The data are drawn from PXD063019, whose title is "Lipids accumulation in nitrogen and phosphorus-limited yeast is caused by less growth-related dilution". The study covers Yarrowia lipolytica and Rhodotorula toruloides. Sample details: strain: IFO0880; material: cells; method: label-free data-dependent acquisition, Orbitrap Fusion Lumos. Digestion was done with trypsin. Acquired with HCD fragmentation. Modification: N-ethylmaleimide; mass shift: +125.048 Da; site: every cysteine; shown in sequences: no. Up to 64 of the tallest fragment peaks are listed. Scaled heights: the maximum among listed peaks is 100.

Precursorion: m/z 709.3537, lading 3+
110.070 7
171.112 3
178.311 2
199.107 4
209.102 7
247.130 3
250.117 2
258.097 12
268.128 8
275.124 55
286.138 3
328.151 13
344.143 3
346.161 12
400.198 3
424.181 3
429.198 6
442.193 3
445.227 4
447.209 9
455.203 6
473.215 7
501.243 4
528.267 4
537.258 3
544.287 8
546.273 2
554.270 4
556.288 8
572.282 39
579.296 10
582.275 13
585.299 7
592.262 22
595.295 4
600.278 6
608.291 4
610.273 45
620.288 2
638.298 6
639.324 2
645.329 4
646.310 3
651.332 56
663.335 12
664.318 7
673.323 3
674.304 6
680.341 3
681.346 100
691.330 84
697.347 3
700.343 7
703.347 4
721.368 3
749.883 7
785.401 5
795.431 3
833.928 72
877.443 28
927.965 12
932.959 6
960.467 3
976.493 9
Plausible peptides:
- SSPTSPAGSTSSGARPPSQPAAK, probability 0.90
Chemical formula: C87H144N28O34 | Error: -0.3 ppm | Cleavages seen: 9 of 22 | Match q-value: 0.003 | Neutral mass: 2125.039 Da | Specificity: one end was not made by the enzyme | Order not fixed by the main ion series: S9-R15, P16-K23
Fragment ions:
| m/z | ion |
|---|---|
| 833.93 | y(18)^2+ |
| 651.33 | y(21)^3+ |
| 877.44 | y(19)^2+ |
| 927.97 | y(20)^2+ |
| 976.49 | y(21)^2+ |
| 268.13 | int SPT-H2O |
| 749.88 | y(16)^2+ |
| 785.40 | y(17)^2+ |
| 703.35 | precursor-H2O^3+ |
| 442.19 | b(5)-H2O |
| 680.34 | y(22)^3+ |
| 286.14 | int SPT |
| 795.43 | y(8) |
| 721.37 | y(15)^2+ |